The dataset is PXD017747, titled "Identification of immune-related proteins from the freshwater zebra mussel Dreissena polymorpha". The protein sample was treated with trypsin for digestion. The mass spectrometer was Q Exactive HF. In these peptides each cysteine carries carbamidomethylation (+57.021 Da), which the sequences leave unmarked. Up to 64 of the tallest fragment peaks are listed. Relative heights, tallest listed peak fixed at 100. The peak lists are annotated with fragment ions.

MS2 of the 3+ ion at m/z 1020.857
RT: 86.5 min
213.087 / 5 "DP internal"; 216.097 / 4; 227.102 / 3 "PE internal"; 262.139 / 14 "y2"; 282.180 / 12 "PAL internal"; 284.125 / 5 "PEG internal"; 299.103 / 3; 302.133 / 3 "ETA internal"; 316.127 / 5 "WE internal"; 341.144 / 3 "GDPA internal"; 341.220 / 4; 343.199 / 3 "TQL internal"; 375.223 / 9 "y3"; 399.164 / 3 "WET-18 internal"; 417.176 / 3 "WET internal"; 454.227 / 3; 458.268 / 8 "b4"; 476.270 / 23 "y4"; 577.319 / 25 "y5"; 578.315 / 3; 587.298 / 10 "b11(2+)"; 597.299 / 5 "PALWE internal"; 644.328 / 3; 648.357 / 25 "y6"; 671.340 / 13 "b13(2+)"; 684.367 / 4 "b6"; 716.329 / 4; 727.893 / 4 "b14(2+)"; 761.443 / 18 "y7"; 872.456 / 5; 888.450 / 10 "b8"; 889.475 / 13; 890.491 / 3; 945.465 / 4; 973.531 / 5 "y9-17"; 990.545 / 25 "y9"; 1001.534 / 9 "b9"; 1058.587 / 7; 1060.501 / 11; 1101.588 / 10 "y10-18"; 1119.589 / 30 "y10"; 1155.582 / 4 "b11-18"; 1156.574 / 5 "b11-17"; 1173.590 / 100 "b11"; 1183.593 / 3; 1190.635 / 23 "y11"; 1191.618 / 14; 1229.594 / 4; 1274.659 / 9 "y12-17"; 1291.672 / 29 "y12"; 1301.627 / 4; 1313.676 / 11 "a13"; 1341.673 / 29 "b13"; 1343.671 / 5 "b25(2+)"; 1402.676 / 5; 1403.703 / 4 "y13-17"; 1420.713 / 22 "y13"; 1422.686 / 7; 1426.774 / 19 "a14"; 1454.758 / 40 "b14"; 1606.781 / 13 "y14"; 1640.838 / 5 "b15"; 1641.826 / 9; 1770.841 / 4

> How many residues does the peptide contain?
Number of residues: 28.

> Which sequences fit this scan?
LSTRPEGFLGDPALWETAETQLATTLDK
Probability correct: 99%
Competing matches: none in contention

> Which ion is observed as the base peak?
That's b11 at m/z 1173.590, in other words the first 11 residues (LSTRPEGFLGD), charge 1+.